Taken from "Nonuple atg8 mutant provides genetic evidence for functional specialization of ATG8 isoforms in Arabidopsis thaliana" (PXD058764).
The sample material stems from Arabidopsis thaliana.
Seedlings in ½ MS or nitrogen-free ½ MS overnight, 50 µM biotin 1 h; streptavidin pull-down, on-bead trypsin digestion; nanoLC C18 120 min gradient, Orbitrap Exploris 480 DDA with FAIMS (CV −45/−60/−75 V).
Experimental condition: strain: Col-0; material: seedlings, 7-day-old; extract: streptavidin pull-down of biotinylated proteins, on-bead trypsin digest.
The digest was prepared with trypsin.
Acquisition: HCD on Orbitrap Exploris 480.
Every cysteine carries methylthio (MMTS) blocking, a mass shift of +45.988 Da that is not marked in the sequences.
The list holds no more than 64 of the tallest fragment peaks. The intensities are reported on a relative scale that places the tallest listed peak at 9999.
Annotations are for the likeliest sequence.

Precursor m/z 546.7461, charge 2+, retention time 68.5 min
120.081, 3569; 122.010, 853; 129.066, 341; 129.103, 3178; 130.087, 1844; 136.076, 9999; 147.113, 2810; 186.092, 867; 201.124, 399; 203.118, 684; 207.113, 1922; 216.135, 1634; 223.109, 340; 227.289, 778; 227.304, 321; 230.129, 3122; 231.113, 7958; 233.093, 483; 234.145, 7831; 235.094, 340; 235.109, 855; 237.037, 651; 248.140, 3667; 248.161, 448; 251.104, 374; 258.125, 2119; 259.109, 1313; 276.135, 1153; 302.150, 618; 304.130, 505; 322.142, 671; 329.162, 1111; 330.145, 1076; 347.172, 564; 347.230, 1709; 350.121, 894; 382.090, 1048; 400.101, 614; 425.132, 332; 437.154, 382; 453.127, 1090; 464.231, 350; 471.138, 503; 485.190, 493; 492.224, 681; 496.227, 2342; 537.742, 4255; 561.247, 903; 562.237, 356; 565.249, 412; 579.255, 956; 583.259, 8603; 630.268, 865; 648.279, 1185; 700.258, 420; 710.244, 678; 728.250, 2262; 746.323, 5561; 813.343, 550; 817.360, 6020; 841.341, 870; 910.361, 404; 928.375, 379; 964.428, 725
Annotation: imm(F) = 120.081, y1-H2O = 129.103, y1-NH3 = 130.087, imm(Y) = 136.076, y1 = 147.113, IS internal = 201.124, AY-CO internal = 207.113, y2-H2O = 216.135, YS-CO internal = 223.109, YS-H2O internal = 233.093, y2 = 234.145, AY internal = 235.109, SC internal = 237.037, a2 = 248.140, YS internal = 251.104, b2-H2O = 258.125, b2-NH3 = 259.109, b2 = 276.135, AYS-H2O internal = 304.130, AYS internal = 322.142, b3-H2O = 329.162, b3-NH3 = 330.145, b3 = 347.172, y3 = 347.230, SCI internal = 350.121, YSC-H2O internal = 382.090, YSC internal = 400.101, SCIS internal = 437.154, AYSC internal = 471.138, b4-H2O = 492.224, y4 = 496.227, precursor-H2O 2+ = 537.742, y5-H2O = 565.249, b5-H2O = 579.255, y5 = 583.259, b6-H2O = 728.250, y6 = 746.323, y7 = 817.360, b7-H2O = 841.341, b8-H2O = 928.375, y8 = 964.428
Candidate: QFAYSCISK
P(correct): 99%
Modifications: only the fixed ones
Mass error: -0.3 ppm
Explained intensity: 78%
Source protein: ATP synthase protein MI25 (ATP4, Q04613)
Protein positions: 161-169
Taxon: Arabidopsis thaliana
Measured neutral mass: 1091.478 Da